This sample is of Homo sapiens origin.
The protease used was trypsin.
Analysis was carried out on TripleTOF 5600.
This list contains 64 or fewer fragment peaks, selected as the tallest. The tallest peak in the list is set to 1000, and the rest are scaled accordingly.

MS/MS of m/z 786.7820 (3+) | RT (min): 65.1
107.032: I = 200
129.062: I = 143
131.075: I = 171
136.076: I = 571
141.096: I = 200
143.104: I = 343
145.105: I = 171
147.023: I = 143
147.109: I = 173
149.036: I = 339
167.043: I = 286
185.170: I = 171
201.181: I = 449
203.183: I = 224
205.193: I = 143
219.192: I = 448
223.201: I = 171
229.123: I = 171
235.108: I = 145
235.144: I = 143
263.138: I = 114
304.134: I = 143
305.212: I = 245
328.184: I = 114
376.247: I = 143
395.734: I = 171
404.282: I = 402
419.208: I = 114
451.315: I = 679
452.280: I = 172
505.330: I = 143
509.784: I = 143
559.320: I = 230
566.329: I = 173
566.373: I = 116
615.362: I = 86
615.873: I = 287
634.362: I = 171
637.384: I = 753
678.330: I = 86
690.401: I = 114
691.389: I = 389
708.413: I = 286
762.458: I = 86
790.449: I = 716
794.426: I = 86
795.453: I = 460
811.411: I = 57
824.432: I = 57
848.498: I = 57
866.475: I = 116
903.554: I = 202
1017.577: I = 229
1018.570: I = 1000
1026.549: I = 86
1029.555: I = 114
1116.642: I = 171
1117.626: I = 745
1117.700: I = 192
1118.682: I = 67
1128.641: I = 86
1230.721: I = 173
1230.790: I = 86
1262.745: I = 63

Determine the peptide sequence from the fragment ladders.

The neutral mass is 2357.324 Da for the 3+ precursor at m/z 786.7820.

Starting from water plus a proton (19.018), the y series reads from the C-terminus:
y1 451.315: +432.297 = K(+304.21)
y 637.384: +186.069 = a mass that would fit W, or A + D, or E + G
y 708.413: +71.029 = A
y 795.453: +87.040 = S
y 866.475: +71.022 = A
y 1029.555: +163.080 = Y
y 1128.641: +99.086 = V
The last y ion falls 1229.69 short of MH+, which corresponds to an open gap

b ladder from the N-terminus, baseline proton = 1.007:
b1 404.282: +403.275 = V with the terminal +304.21
b2 505.330: +101.048 = T
b3 634.362: +129.032 = E
b4 691.389: +57.027 = G
b5 790.449: +99.060 = V
b7 1018.570: +228.121 = a mass that would fit D + L/I, or E + V
b8 1117.626: +99.056 = V
b9 1230.721: +113.095 = L/I

Putting the steps together: [iTRAQ8plex]-VTEGV<gap 228.121>VLVYASA<gap 186.069>K[iTRAQ8plex]. This is not a full sequence. Any L could be I.

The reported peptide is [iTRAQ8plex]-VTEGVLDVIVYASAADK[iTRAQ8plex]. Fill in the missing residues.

228.121 = LD (calculated 228.111)
186.069 = AD (calculated 186.064)
Peptide mass: 2357.330 Da (calculated).

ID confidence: 99%
Peak annotations: {"136.076": "Y immonium", "235.108": "YA internal", "235.144": "VY-CO internal", "263.138": "VY internal", "305.212": "cleaved tag", "328.184": "VLD internal", "404.282": "b1", "451.315": "y1", "505.330": "b2", "634.362": "b3", "637.384": "y3", "690.401": "y4-H2O", "691.389": "b4", "708.413": "y4", "790.449": "b5", "795.453": "y5", "866.475": "y6", "903.554": "b6", "1018.570": "b7", "1029.555": "y7", "1117.626": "b8", "1128.641": "y8", "1230.721": "b9"}